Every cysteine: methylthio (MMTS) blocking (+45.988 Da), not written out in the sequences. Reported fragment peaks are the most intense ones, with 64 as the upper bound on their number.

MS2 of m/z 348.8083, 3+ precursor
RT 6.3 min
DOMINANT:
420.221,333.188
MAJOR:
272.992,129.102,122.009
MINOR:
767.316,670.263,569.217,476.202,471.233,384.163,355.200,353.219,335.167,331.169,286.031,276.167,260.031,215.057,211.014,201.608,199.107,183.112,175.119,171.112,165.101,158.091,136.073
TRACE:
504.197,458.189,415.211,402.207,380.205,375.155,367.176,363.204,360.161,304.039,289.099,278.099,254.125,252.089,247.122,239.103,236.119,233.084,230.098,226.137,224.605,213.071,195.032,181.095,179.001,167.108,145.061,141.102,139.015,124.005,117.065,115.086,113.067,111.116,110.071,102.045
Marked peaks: 175.119: y1 +R | 276.167: y2 +T | 333.188: y3 +G | 420.221: y4 +S | 569.217: y5 +C | 670.263: y6 +T | 767.316: y7 +P | 384.163: y7++ | 278.099: b2 +CK | 375.155: b3 +P | 476.202: b4 +T | 158.091: y1-NH3 | 402.207: y4-H2O | 201.608: y4-H2O++ | 458.189: b4-H2O | 122.009: a1 | 117.065: int(SG-CO) | 145.061: int(SG) | 171.112: int(PT-CO) | 199.107: int(PT)
Match: CKPTCSGTR
Conf.: secure, 99%
Other candidates: n/a
Mods: only the fixed ones
Chemical formula: C38H69N13O13S4
Error: +1.0 ppm
Explained intensity: 53%
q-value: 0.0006
From protein: Uromodulin (UMOD, P07911)
Observed mass: 1043.403 Da
Residues whose order the peaks leave open: C1-K2

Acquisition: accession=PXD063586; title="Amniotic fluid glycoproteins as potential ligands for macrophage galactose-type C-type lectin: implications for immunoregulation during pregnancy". Species sampled: Homo sapiens. Sample details: material: amniotic fluid. Proteins were cut into peptides with trypsin. Data acquired on Orbitrap Exploris 480.